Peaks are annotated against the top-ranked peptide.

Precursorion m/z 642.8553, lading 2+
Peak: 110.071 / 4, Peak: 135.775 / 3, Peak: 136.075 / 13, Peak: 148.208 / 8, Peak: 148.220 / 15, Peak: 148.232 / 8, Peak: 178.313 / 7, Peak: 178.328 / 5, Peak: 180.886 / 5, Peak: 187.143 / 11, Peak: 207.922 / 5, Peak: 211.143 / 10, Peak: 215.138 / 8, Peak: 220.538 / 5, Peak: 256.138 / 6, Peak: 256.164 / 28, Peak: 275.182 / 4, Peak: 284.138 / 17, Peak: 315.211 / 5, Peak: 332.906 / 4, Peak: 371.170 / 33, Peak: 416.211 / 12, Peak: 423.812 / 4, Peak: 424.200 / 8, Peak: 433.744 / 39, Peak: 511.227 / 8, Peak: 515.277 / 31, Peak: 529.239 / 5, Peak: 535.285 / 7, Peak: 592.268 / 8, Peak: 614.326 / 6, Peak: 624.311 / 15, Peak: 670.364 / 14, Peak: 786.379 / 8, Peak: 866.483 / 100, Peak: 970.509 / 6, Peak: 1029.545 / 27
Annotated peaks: 670.36 y6; 866.48 y8 +PV; 433.74 y8(2+); 1029.55 y9 +Y; 515.28 y9(2+); 256.16 b3 +AAI; 110.07 imm. H; 136.08 imm. Y
Plausible peptides:
* AAIYPVSHLSAR | moderate, 75%
Neutral mass: 1283.696 Da

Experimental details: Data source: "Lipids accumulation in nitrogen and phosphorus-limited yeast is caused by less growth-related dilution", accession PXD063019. Species in the dataset: Yarrowia lipolytica and Rhodotorula toruloides. Sample conditions: strain: IFO0880; material: cells; method: label-free data-dependent acquisition, Orbitrap Fusion Lumos. Proteolysis was carried out with trypsin. Note that fragmentation was by HCD.